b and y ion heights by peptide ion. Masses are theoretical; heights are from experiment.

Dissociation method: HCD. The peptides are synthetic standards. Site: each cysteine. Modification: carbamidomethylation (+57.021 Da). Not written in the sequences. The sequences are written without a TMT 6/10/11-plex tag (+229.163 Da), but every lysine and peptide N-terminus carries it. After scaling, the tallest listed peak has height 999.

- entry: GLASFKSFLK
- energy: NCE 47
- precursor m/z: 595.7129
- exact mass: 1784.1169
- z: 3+
n	mass	I(rel)	ion
1	287.192	679	b1
2	376.276	999	y1
3	400.276	639	b2
4	471.313	509	b3
5	489.360	340	y2
6	531.839	120	b6++
7	558.345	559	b4
8	575.355	140	b7++
9	636.428	190	y3
10	648.889	120	b8++
11	657.913	80	y7++
12	693.431	70	y8++
13	705.413	270	b5
14	723.460	390	y4

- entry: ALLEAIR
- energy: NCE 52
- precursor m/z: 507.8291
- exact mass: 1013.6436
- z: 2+
n	mass	I(rel)	ion
1	175.119	999	y1
2	288.203	60	y2
3	301.207	669	b1
4	359.240	200	y3
5	414.291	779	b2
6	488.283	40	y4
7	527.375	440	b3
8	601.367	30	y5
9	656.418	360	b4
10	714.451	20	y6
11	727.455	40	b5

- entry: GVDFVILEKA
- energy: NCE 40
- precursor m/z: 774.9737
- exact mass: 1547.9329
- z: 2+
n	mass	I(rel)	ion
1	287.192	250	b1
2	386.260	170	b2
3	447.313	300	y2
4	501.287	999	b3
5	576.355	190	y3
6	648.355	490	b4
7	689.440	250	y4
8	730.450	50	b9++
9	747.424	549	b5
10	802.524	170	y5
11	860.508	320	b6
12	901.592	60	y6
13	973.592	140	b7
14	1048.660	120	y7
15	1102.635	90	b8
16	1163.687	40	y8

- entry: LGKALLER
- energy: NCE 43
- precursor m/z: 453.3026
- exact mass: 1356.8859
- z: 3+
n	mass	I(rel)	ion
1	175.119	999	y1
2	304.162	60	y2
3	343.254	100	b1
4	379.270	250	b3++
5	400.276	50	b2
6	414.789	490	b4++
7	417.246	40	y3
8	471.331	330	b5++
9	508.327	90	y7++
10	527.873	60	b6++
11	530.330	30	y4
12	592.394	70	b7++
13	757.534	20	b3

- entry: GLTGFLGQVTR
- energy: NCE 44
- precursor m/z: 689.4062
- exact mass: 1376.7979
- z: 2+
n	mass	I(rel)	ion
1	175.119	979	y1
2	276.167	190	y2
3	287.192	739	b1
4	375.235	100	y3
5	400.276	450	b2
6	501.323	250	b3
7	503.294	60	y4
8	558.345	689	b4
9	560.315	140	y5
10	673.399	100	y6
11	705.413	999	b5
12	818.497	260	b6
13	820.468	60	y7
14	875.519	320	b7
15	877.489	190	y8
16	978.537	180	y9
17	1003.577	250	b8
18	1091.621	60	y10
19	1102.646	20	b9

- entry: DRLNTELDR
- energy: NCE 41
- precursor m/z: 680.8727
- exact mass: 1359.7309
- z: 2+
n	mass	I(rel)	ion
1	175.119	999	y1
2	290.146	40	y2
3	345.197	120	b1
4	364.716	20	b4++
5	403.230	120	y3
6	479.761	70	b6++
7	501.298	60	b2
8	508.778	130	y8++
9	536.303	20	b7++
10	593.817	150	b8++
11	633.320	40	y5
12	728.425	20	b4
13	747.363	30	y6
14	829.473	20	b5
15	860.447	70	y7
16	958.516	100	b6
17	1071.600	30	b7
18	1186.627	230	b8